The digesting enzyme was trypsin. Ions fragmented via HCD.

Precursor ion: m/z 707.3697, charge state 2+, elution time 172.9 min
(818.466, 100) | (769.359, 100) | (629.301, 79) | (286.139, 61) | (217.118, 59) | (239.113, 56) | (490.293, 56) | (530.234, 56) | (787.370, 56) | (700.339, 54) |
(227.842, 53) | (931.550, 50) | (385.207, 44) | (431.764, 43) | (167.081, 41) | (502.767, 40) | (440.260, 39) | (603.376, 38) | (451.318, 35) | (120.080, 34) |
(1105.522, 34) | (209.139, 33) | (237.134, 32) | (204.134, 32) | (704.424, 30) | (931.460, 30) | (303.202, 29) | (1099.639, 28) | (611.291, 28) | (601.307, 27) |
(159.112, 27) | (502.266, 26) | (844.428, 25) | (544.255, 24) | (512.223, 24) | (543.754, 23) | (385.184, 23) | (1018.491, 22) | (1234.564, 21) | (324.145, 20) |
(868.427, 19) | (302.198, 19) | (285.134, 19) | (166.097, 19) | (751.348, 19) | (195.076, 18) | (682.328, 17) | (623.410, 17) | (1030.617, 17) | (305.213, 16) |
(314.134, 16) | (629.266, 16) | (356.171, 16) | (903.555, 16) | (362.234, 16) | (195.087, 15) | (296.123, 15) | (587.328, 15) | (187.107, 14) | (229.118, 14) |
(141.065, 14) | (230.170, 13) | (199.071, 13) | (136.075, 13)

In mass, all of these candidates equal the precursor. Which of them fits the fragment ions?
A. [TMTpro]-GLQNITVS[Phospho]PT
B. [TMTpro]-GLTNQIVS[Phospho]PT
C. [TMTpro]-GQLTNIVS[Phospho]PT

Answer: C, [TMTpro]-GQLTNIVS[Phospho]PT.

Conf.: 0.99
Assigned peaks:
- 217.12: y_2
- 286.14: y_3-H3PO4
- 305.21: tag ion
- 362.23: b_1
- 385.21: y_4-H3PO4
- 490.29: b_2
- 603.38: b_3
- 704.42: b_4
- 818.47: b_5
- 903.56: a_6
- 931.55: b_6
- 1030.62: b_7
- 1099.64: b_8-H3PO4